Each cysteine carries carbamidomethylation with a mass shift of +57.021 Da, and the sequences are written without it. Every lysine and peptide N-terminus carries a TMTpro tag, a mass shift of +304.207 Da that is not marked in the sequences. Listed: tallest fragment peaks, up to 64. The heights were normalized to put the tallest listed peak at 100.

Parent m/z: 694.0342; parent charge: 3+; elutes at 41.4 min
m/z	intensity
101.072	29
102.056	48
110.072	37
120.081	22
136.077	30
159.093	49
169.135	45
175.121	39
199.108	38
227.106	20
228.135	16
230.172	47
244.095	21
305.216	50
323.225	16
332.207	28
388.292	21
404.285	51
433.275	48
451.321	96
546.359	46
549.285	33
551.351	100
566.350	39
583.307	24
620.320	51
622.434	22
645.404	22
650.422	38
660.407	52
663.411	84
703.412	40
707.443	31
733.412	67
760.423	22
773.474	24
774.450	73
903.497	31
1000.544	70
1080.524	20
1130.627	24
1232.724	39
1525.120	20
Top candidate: VFVGEEDPEAQSVTLR
Est. probability: 0.99
Modifications: only the fixed ones | Theoretical neutral mass: 2079.0809 Da | Precursor error: -0.1 ppm | Share of listed intensity explained: 39% | Bonds covered: 9 of 15 | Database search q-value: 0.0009 | From protein: Fermitin family homolog 3 (Fermt3, Q8K1B8) | Protein positions: 20-35 | Protein's organism: Mus musculus | Measured neutral mass: 2079.081 Da | Order not shown by the fragments: E5-D7, Q11-L15
Peak labels: y1 at 175.12; y6 at 703.41; y7 at 774.45; y8 at 903.50; y9 at 1000.54; b1 at 404.29; b2 at 551.35; b3 at 650.42; b4 at 707.44; y10-H2O²⁺ at 549.29; a3 at 622.43; immonium Q at 101.07; immonium E at 102.06; immonium F at 120.08; intact tag at 305.22

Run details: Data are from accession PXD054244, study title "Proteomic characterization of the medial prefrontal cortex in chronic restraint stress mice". The sample comes from Mus musculus. Sample details: material: medial prefrontal cortex. Digested with trypsin. Measurements were performed with Orbitrap Fusion Lumos as the instrument.